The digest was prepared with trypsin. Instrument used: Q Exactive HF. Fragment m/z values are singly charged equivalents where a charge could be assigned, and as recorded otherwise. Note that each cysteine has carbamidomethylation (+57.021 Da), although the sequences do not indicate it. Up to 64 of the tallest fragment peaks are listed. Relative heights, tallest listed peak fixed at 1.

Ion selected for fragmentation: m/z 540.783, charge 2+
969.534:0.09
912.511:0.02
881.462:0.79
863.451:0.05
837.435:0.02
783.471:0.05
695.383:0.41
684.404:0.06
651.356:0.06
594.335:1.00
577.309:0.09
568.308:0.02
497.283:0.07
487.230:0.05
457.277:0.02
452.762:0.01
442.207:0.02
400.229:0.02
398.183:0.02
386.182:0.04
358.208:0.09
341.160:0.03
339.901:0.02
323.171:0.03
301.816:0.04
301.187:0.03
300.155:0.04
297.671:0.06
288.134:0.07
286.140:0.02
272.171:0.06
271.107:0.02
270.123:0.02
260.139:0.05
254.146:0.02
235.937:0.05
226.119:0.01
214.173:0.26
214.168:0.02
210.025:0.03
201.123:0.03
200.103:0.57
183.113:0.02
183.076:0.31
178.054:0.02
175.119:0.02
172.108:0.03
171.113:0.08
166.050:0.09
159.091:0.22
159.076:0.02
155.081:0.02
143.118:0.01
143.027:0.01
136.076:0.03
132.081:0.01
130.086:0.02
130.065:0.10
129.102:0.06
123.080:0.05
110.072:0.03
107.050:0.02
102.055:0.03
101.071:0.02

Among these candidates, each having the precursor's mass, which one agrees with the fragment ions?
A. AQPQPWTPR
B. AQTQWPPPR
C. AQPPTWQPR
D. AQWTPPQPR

Chosen: D (AQWTPPQPR).

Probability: 99%
Fragment matches: y(5) 594.335 | y(7) 881.462 | b(2) 200.103 | y(6) 695.383 | b(2)-NH3 183.076 | imm. W 159.091 | y(5)-NH3 577.309 | y(4) 497.283 | internal WT 288.134 | y(5)++ 297.671 | y(2) 272.171 | y(7)-H2O 863.451 | internal WT-CO 260.139 | b(4) 487.230 | b(3) 386.182 | a(2) 172.108 | internal PPQ 323.171 | y(1) 175.119 | imm. Q 101.071 | internal WT-H2O 270.123 | y(3) 400.229 | internal PQ 226.119